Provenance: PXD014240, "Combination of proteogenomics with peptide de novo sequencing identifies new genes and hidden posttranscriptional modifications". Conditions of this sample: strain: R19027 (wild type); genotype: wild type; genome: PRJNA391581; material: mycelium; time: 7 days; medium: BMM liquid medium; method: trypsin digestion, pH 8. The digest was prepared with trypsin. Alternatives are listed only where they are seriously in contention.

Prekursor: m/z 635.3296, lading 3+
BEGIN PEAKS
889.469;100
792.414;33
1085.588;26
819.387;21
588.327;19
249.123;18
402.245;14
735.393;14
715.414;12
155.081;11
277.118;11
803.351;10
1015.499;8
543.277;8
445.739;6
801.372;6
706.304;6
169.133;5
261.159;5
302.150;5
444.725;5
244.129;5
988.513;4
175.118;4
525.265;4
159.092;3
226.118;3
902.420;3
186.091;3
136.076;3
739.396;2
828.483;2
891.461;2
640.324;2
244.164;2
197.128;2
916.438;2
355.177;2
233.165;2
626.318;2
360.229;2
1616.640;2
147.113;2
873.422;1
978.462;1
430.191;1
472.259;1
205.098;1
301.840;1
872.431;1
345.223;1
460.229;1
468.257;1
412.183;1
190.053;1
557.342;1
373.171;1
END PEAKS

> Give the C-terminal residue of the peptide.
R = arginine.

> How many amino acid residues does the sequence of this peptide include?
The peptide is 17 residues long.

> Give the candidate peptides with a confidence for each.
FEGEDKIPVPGFWGGLR - 99%

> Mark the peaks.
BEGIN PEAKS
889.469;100 [y8]
792.414;33 [y7]
1085.588;26 [y10]
819.387;21 [b7]
588.327;19 [y5]
249.123;18 [a2]
402.245;14 [y4]
735.393;14 [y6]
715.414;12 [?]
155.081;11 [internal-PG]
277.118;11 [b2]
803.351;10 [?]
1015.499;8 [b9]
543.277;8 [?]
445.739;6 [?]
801.372;6 [b7-H2O]
706.304;6 [b6]
169.133;5 [internal-PV-CO]
261.159;5 [?]
302.150;5 [internal-PGF]
444.725;5 [?]
244.129;5 [internal-DK]
988.513;4 [?]
175.118;4 [y1]
525.265;4 [?]
159.092;3 [imm. W]
226.118;3 [?]
902.420;3 [?]
186.091;3 [?]
136.076;3 [?]
739.396;2 [?]
828.483;2 [?]
891.461;2 [?]
640.324;2 [?]
244.164;2 [?]
197.128;2 [internal-PV]
916.438;2 [b8]
355.177;2 [?]
233.165;2 [?]
626.318;2 [?]
360.229;2 [?]
1616.640;2 [?]
147.113;2 [?]
873.422;1 [?]
978.462;1 [?]
430.191;1 [internal-GEDK]
472.259;1 [?]
205.098;1 [internal-GF]
301.840;1 [?]
872.431;1 [?]
345.223;1 [y3]
460.229;1 [?]
468.257;1 [?]
412.183;1 [?]
190.053;1 [?]
557.342;1 [?]
373.171;1 [internal-EDK]
END PEAKS

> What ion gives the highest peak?
Peak at m/z 889.469, assigned y8: the last 8 residues (PGFWGGLR), charge 1+.